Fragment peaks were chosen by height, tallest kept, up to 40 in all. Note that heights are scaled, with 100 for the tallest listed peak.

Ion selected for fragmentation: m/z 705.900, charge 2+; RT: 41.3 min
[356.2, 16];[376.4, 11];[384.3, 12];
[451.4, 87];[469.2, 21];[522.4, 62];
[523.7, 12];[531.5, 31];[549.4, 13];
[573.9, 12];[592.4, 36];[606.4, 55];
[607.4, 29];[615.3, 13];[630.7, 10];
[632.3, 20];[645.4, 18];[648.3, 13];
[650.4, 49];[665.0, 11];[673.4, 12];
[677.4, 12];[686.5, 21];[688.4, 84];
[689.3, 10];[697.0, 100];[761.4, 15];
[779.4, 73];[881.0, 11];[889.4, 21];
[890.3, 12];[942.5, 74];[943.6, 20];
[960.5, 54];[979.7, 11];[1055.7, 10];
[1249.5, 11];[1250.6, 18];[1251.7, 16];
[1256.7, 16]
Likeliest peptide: INQLYEQAK(+304.21), probability 0.99
PTMs: a TMTpro tag on K9 | Molecular formula: C57[13C]7H104N14[15N]2O19 | Explained intensity: 60% | Bond coverage: 7 of 8 | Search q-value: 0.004 | Taxon: Homo sapiens | Order not fixed by the main ion series: I1-N2
Labelled peaks:
ion	m/z
y(1)	451.4
y(2)	522.4
y(3)	650.4
y(4)	779.4
y(5)	942.5
y(6)	1055.7
y(7)^2	592.4
b(3)	356.2
b(4)	469.2
b(5)	632.3
b(7)	889.4
b(8)	960.5
b(5)-NH3	615.3
b(6) or y(4)-H2O	761.4
precursor-H2O^2	697.0
b(7) 13C	890.3
y(5) 13C	943.6

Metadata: Organism of origin: Homo sapiens. Conditions of this sample: strain: neuroblastoma cell line expressing inducible ALK-BirA*; material: cells; extract: streptavidin pull-down of biotinylated proteins. Enzyme: trypsin. MS2 spectra: CID, acquired on Orbitrap Fusion Lumos. Fragments were measured at unit resolution, so match them within 0.5 m/z.